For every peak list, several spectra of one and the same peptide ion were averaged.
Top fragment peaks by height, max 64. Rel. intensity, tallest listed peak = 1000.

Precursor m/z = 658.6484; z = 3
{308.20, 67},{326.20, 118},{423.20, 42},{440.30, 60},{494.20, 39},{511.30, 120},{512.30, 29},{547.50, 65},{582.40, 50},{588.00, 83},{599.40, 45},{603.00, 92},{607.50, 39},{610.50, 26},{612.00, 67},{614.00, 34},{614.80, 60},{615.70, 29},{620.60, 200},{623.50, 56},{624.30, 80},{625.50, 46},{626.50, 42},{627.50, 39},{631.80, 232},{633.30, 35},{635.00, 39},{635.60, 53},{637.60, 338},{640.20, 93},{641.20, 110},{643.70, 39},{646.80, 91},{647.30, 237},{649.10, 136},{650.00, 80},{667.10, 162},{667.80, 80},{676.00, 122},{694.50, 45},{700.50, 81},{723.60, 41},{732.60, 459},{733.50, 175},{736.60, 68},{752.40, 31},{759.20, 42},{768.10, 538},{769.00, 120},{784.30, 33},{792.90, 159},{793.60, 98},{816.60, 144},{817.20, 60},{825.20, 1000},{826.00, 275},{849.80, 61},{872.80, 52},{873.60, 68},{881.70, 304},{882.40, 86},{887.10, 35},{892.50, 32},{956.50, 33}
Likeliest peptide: DPLNAIQEHM(+15.99)DSM(+15.99)ILSK
Estimated probability: 0.99
Molecular formula: C82H136N22O30S2; Intensity explained: 51%; From protein: DNA-directed RNA polymerase I subunit rpa43 (rpa43, O43036); Order not shown by the fragments: M10-D11, S12-K17
Annotated peaks:
{308.20, 67} "b3-H2O",{326.20, 118} "b3",{423.20, 42} "b4-NH3",{440.30, 60} "b4",{494.20, 39} "none",{511.30, 120} "b5",{512.30, 29} "b5 iso1",{547.50, 65} "y9++",{582.40, 50} "none",{588.00, 83} "y15+++",{599.40, 45} "none",{603.00, 92} "y10-H2O++",{607.50, 39} "none",{610.50, 26} "none",{612.00, 67} "y10++",{614.00, 34} "none",{614.80, 60} "none",{615.70, 29} "none",{620.60, 200} "y16+++",{623.50, 56} "none",{624.30, 80} "b6",{625.50, 46} "none",{626.50, 42} "none",{627.50, 39} "none",{631.80, 232} "b11-H2O++",{633.30, 35} "none",{635.00, 39} "none",{635.60, 53} "none",{637.60, 338} "none",{640.20, 93} "none",{641.20, 110} "b11++",{643.70, 39} "none",{646.80, 91} "none",{647.30, 237} "none",{649.10, 136} "none",{650.00, 80} "none",{667.10, 162} "none",{667.80, 80} "none",{676.00, 122} "none",{694.50, 45} "y6",{700.50, 81} "none",{723.60, 41} "none",{732.60, 459} "y12++",{733.50, 175} "none",{736.60, 68} "none",{752.40, 31} "b7",{759.20, 42} "none",{768.10, 538} "y13++",{769.00, 120} "none",{784.30, 33} "none",{792.90, 159} "none",{793.60, 98} "none",{816.60, 144} "none",{817.20, 60} "none",{825.20, 1000} "y14++",{826.00, 275} "none",{849.80, 61} "none",{872.80, 52} "none",{873.60, 68} "none",{881.70, 304} "y15++",{882.40, 86} "none",{887.10, 35} "none",{892.50, 32} "none",{956.50, 33} "y8"

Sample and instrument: Sample: Schizosaccharomyces pombe. Frag. method: CID. Expect fragment mass errors of up to 0.5 m/z.